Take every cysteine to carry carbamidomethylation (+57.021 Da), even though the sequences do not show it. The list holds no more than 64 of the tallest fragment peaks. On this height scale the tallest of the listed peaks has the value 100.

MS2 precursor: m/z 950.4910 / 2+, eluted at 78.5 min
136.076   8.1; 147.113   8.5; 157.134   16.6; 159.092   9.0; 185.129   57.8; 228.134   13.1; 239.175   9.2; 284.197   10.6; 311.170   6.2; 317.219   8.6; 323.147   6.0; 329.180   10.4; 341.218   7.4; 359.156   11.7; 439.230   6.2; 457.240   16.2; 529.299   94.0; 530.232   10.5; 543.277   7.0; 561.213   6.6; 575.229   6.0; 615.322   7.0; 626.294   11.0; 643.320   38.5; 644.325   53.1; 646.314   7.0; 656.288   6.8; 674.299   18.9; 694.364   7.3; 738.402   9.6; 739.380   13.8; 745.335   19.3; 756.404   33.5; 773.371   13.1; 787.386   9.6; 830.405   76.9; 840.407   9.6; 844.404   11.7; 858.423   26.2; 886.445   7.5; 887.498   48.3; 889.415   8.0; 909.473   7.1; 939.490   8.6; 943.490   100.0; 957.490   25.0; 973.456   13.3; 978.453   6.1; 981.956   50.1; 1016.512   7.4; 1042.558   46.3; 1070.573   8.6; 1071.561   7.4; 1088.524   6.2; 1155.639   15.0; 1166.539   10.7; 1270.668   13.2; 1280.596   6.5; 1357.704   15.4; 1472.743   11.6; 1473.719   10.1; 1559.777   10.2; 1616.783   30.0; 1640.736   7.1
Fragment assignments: 147.113: y(1), 157.134: a(2), 159.092: Imm-W, 185.129: b(2), 228.134: internal-AVG, 284.197: b(3), 317.219: y(3), 341.218: b(4), 359.156: internal-VGSD, 529.299: y(5), 543.277: b(6), 644.325: y(6), 745.335: b(8), 830.405: y(7), 840.407: b(9)-H2O, 858.423: b(9), 943.490: y(8), 957.490: b(10), 1042.558: y(9), 1070.573: b(11), 1155.639: y(10), 1270.668: y(11), 1357.704: y(12), 1616.783: y(15)
Proposed sequence: IAVGSDSDLVIWDPDAVK
Conf.: firm
Formula: C85H134N20O29
Backbone bonds with an ion: 13 of 17
Species: Rattus norvegicus
Order not shown by the fragments: I1-A2, S5-D6, P14-D15, A16-V17

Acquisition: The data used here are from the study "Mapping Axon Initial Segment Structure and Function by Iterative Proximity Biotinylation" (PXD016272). Sample from Rattus norvegicus. Recorded for this sample: strain: Sprague-Dawley; material: primary hippocampal neurons; extract: streptavidin pull-down of biotinylated proteins. Peptides were generated by digestion with trypsin. Fragmentation used: HCD.